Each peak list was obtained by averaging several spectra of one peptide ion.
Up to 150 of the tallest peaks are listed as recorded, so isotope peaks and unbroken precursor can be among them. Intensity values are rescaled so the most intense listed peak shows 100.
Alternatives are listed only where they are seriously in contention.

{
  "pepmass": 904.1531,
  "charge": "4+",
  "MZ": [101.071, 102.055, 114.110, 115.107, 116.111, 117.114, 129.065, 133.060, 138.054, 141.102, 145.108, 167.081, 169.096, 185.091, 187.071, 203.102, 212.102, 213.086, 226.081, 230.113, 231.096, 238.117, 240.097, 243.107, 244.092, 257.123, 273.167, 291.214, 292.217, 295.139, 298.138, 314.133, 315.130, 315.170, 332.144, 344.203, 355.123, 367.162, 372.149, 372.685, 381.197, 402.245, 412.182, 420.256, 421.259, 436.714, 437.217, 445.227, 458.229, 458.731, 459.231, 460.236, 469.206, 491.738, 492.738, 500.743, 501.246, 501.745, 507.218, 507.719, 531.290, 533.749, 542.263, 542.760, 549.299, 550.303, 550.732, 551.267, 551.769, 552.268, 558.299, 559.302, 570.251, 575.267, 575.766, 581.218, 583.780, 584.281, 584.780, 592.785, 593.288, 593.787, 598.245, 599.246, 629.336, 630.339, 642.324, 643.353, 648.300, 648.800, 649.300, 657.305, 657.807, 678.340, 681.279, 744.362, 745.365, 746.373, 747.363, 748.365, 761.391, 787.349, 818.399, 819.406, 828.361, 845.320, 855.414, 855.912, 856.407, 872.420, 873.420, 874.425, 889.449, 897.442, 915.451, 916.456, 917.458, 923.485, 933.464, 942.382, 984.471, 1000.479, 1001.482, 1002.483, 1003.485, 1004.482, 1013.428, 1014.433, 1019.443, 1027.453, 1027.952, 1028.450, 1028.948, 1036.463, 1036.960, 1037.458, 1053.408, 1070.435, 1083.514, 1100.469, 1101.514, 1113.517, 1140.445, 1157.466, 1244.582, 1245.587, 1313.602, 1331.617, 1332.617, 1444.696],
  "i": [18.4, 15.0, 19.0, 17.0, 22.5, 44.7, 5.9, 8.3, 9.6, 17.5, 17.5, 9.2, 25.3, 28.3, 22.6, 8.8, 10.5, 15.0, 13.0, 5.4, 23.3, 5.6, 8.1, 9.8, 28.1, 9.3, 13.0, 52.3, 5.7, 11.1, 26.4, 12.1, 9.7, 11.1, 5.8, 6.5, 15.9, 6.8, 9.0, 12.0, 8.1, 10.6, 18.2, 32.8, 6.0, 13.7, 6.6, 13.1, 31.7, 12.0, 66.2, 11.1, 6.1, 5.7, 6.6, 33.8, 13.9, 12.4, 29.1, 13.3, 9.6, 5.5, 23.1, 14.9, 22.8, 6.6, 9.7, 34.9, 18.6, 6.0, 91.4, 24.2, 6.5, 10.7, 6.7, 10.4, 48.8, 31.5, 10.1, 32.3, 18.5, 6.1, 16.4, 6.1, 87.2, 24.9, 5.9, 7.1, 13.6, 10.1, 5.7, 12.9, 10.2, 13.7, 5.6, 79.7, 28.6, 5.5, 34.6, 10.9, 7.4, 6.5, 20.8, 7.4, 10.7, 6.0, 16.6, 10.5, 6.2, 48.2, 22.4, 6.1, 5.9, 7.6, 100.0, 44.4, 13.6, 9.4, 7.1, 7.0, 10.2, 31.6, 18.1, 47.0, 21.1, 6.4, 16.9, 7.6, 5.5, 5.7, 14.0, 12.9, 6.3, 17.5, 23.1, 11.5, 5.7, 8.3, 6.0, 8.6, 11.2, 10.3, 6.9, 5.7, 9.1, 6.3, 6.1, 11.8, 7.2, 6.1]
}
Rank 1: (+144.10)-QADVADQQTTELPAENGETENQSPAS(+79.97)EEEK(+144.10) (confidence 0.99)
Calculated monoisotopic mass: 3612.5832 Da; Backbone bonds with an ion: 16 of 29; Organism: Mus musculus; Residues the ladder does not order: T9-E11, P13-Q22, P24-S26
Ion assignments: [(101.071, "Imm-Q"), (102.055, "Imm-E"), (114.110, "reporter ion"), (115.107, "reporter ion"), (116.111, "reporter ion"), (117.114, "reporter ion"), (141.102, "internal PA-CO"), (145.108, "whole tag"), (167.081, "internal SP-H2O"), (169.096, "internal PA"), (185.091, "internal SP"), (187.071, "internal AD"), (203.102, "internal TT"), (212.102, "internal QT-H2O"), (213.086, "internal TE-H2O"), (230.113, "internal QT"), (231.096, "internal TE"), (243.107, "internal NQ"), (244.092, "internal DQ"), (257.123, "internal QQ"), (273.167, "b1"), (291.214, "y1"), (292.217, "y1 M+1"), (298.138, "internal PAE"), (314.133, "internal TTE-H2O"), (315.130, "internal ADQ"), (332.144, "internal TTE"), (344.203, "b2"), (372.149, "internal DQQ"), (402.245, "y2-H2O"), (412.182, "internal PAEN"), (420.256, "y2"), (421.259, "y2 M+1"), (445.227, "internal TTEL"), (458.229, "y7-H3PO4 2+"), (458.731, "y7-H3PO4 2+ M+1"), (459.231, "b3"), (460.236, "b3 M+1"), (469.206, "internal PAENG"), (507.218, "y7 2+"), (507.719, "y7 2+ M+1"), (531.290, "y3-H2O"), (549.299, "y3"), (550.303, "y3 M+1"), (550.732, "y8 2+"), (558.299, "b4"), (559.302, "b4 M+1"), (598.245, "internal PAENGE"), (599.246, "internal PAENGE M+1"), (629.336, "b5"), (630.339, "b5 M+1"), (678.340, "y4"), (744.362, "b6"), (745.365, "b6 M+1"), (746.373, "b6 M+2"), (747.363, "y5-H3PO4"), (748.365, "y5-H3PO4 M+1"), (818.399, "y6-H3PO4"), (819.406, "y6-H3PO4 M+1"), (872.420, "b7"), (873.420, "b7 M+1"), (874.425, "b7 M+2"), (915.451, "y7-H3PO4"), (916.456, "y7-H3PO4 M+1"), (917.458, "y7-H3PO4 M+2"), (1000.479, "b8"), (1001.482, "b8 M+1"), (1002.483, "y8-H3PO4"), (1003.485, "y8-H3PO4 M+1"), (1004.482, "y8-H3PO4 M+2"), (1013.428, "y7"), (1014.433, "y7 M+1"), (1036.463, "y18-H3PO4 2+"), (1036.960, "y18-H3PO4 2+ M+1"), (1037.458, "y18-H3PO4 2+ M+2"), (1083.514, "b9-H2O"), (1100.469, "y8"), (1244.582, "y10-H3PO4"), (1245.587, "y10-H3PO4 M+1"), (1313.602, "b11-H2O"), (1331.617, "b11"), (1332.617, "b11 M+1"), (1444.696, "b12")]

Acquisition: The sample material stems from Mus musculus. Fragmentation: HCD.